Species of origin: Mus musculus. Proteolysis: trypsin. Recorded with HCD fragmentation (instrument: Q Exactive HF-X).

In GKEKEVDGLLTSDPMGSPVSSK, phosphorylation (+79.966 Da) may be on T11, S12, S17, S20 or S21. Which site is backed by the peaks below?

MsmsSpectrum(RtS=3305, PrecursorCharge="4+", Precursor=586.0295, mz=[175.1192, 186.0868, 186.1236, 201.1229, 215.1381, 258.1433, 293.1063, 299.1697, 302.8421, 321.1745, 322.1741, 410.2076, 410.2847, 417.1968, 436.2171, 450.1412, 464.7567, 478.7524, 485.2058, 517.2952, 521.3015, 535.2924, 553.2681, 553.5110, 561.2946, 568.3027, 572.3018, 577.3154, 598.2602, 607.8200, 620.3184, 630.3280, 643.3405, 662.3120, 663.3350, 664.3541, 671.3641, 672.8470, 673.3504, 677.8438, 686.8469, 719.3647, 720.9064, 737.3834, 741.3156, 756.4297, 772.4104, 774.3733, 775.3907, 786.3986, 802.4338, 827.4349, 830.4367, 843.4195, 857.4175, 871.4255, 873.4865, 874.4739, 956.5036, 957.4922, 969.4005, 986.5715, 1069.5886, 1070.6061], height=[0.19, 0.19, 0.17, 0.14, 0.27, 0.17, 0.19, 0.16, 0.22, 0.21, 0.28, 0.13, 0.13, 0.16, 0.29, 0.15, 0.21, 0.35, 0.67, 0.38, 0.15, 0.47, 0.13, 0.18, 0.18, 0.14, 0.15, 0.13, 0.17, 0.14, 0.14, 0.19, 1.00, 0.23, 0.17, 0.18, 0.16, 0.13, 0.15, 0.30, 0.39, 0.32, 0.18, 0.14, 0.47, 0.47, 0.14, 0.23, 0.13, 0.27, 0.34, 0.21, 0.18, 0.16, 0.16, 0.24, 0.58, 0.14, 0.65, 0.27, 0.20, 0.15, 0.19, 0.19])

The residue carrying it is S17: GKEKEVDGLLTSDPMGS(ph)PVSSK. Modification at S17 explains y3 at 321.1745 and y5 at 517.2952; modification at S20 does not. With the modification on S17 there is a fit to y3 at 321.1745 and y5 at 517.2952; with it on S21 there is not. S17, not S12, is consistent with y9^2 at 485.2058, b13^2 at 686.8469 and y7 at 741.3156.

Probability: 98%
Peak labels:
186.1236 b2
215.1381 int LT
258.1433 int KE
321.1745 y3
322.1741 y7-98^2
417.1968 int LTSD
436.2171 y9-98^2
478.7524 b9^2
485.2058 y9^2
517.2952 y5
535.2924 b10^2
553.2681 b16^3
572.3018 b5
577.3154 b11-17^2
620.3184 b12-18^2
643.3405 y7-98
671.3641 b6
677.8438 b13-18^2
686.8469 b13^2
741.3156 y7
774.3733 y8-98
786.3986 b7
843.4195 b8
871.4255 y9-98
956.5036 b9
969.4005 y9
1069.5886 b10